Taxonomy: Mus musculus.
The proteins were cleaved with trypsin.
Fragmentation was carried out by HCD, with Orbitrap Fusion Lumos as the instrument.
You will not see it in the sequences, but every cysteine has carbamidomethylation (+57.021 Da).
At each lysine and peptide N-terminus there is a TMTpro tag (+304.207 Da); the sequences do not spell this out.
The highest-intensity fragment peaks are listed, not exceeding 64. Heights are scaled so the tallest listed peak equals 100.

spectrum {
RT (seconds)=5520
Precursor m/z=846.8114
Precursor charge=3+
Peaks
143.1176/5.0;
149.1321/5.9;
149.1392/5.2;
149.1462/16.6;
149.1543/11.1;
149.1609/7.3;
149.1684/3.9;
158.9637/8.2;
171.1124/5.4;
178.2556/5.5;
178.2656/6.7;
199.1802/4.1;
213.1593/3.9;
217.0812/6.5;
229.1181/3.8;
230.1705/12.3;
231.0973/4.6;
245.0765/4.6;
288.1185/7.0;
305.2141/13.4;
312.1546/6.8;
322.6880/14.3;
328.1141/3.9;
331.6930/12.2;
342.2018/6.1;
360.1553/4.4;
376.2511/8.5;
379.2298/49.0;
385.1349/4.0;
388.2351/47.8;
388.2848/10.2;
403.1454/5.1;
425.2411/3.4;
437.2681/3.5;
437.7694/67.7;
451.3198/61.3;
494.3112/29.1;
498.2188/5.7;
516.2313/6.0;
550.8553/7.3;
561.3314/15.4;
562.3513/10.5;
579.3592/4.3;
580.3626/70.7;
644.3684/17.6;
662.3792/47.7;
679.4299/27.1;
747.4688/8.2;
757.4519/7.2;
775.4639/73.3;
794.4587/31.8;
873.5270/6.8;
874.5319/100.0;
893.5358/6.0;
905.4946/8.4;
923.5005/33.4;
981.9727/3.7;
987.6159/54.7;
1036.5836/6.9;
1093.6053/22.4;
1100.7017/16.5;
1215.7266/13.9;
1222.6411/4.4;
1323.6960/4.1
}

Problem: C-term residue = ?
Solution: Lysine, written K.

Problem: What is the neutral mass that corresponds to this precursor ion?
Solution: Taking the proton mass 1.00728 off the m/z and then multiplying by 3 gives 2537.412 Da.

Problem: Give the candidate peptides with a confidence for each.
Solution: AGQTLVLLDTEGLEDVEK
Confidence in the match: confident

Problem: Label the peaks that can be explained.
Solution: y1 +K (451.3198) | y2 +E (580.3626) | y3 +V (679.4299) | y4 +D (794.4587) | y5 +E (923.5005) | y6 +L (1036.5836) | y7 +G (1093.6053) | y8 +E (1222.6411) | y9 +T (1323.6960) | b1 +A (376.2511) | b3 +GQ (561.3314) | b4 +T (662.3792) | b5 +L (775.4639) | b6 +V (874.5319) | b7 +L (987.6159) | b8 +L (1100.7017) | b9 +D (1215.7266) | y2-H2O (562.3513) | y5-H2O (905.4946) | b4-H2O (644.3684) | b5-H2O (757.4519) | a5 (747.4688) | int. GL-CO (143.1176) | int. GL (171.1124) | int. LV (213.1593) | int. DT (217.0812) | int. LD (229.1181) | int. TE (231.0973) | int. ED (245.0765) | int. TEG (288.1185) | int. LLD (342.2018) | int. DTEG (403.1454) | cleaved tag (305.2141)

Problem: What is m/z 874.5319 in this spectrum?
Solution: It is b6 at m/z 874.5319: the first 6 residues (AGQTLV), charge 1+.

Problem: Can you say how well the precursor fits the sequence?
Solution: From the calculated m/z, 846.8101, an error of +1.5 ppm follows.

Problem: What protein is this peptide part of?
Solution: Guanylate-binding protein 1 (Gbp1, Q01514), residues 89 to 106; the same sequence is also encoded elsewhere (other genes: 1).

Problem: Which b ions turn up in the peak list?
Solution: b1, b3, b4, b5, b6, b7, b8 and b9.